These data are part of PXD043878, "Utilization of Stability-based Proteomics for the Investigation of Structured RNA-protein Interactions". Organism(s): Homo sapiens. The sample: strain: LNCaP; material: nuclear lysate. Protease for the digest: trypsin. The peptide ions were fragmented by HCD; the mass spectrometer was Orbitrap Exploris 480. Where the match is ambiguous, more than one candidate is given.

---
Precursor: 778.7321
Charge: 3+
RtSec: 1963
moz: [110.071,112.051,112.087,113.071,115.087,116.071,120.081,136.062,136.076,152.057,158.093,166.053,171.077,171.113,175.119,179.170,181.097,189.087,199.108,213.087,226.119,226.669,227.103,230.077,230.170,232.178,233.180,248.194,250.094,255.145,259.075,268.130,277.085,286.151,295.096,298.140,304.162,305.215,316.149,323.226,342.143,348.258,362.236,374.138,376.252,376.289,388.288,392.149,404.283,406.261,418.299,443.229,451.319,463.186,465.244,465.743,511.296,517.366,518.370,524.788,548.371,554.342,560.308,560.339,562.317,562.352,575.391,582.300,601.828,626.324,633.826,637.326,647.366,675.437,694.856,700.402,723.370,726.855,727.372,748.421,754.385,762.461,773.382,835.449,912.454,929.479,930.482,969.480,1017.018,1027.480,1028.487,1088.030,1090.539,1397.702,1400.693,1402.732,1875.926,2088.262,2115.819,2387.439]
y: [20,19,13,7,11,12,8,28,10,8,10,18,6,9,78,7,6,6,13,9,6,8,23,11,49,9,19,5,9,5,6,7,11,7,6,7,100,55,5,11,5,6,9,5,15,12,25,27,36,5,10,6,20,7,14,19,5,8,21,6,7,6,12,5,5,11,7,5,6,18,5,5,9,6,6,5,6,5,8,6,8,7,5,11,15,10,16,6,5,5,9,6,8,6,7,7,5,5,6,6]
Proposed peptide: (tmtpro)-GPTSTSIDNIDGTPVRDER (confidence 99%)
Chemical formula: C90[13C]7H161N27[15N]2O37; Precursor error: -1.7 ppm; Explained intensity: 30%; Cleavages seen: 8 of 18; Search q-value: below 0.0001; Protein match: Regulation of nuclear pre-mRNA domain-containing protein 2 (RPRD2, Q5VT52); Protein positions: 711-729; Taxon: Homo sapiens; Residues the ladder does not order: P2-T3, I7-D11, G12-D17
Fragment assignments: 112.087 Imm-R-NH3; 158.093 y1-NH3; 175.119 y1; 286.151 y2-H2O; 298.140 int. SID-H2O; 304.162 y2; 305.215 intact tag; 316.149 int. SID; 362.236 b1; 465.244 y8++; 560.339 b3; 647.366 b4; 748.421 b5; 754.385 y6-NH3; 835.449 b6; 912.454 y8-NH3; 929.479 y8; 1027.480 y9-NH3